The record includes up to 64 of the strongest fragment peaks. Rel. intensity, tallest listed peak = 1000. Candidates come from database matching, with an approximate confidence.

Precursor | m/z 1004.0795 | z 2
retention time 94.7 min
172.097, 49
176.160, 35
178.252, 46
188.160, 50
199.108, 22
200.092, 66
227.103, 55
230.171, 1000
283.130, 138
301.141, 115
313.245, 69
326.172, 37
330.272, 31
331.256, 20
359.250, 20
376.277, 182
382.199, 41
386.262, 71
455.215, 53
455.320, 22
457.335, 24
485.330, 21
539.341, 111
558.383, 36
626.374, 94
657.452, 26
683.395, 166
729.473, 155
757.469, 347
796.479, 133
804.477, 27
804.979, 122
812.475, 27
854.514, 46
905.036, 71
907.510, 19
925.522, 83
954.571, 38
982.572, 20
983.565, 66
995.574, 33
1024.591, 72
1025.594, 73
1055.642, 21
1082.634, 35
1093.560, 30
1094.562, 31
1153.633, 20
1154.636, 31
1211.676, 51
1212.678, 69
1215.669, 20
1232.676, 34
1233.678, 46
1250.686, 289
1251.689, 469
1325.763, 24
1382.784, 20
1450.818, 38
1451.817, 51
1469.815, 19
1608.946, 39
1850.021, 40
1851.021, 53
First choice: (tmt)-VTVK(succ)PEVELGSYK(tmt), probability 85%
Mods: a TMT 6/10/11-plex tag on the N-terminus, succinylation on K4 and a TMT 6/10/11-plex tag on K13; Molecular formula: C86[13C]8H153N17[15N]2O28; Cleavages seen: 9 of 12; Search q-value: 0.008; Species: Desulfitobacterium hafniense; Precursor neutral mass: 2006.144 Da
Matched peaks: tag ion (230.171); b(4) (757.469); y(9) (1250.686); y(1) (376.277); y(4) (683.395); a(4) (729.473); y(5) (796.479); y(2) (539.341); y(3) (626.374); y(6) (925.522); y(7) isotope (1025.594); y(7) (1024.591); b(8) isotope (1212.678); b(6) (983.565); internal K(succ)PE (455.215); b(8) (1211.676); y(9)-H2O isotope (1233.678); b(5) (854.514); internal PEV (326.172); b(7) (1082.634); y(9)-H2O (1232.676); p-NH3++ (995.574); y(8) (1153.633); y(1)-NH3 (359.250); y(6)-H2O (907.510)

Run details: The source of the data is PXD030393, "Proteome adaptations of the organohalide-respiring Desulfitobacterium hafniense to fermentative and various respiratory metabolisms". The analysed material came from Desulfitobacterium hafniense DCB-2. Sample details: strain: DCB-2; material: cells; extract: OFF-Gel peptide fraction; fraction: 01. Proteins were subjected to digestion with trypsin. Peptides were fragmented with HCD and the spectra were recorded on Orbitrap Fusion Lumos.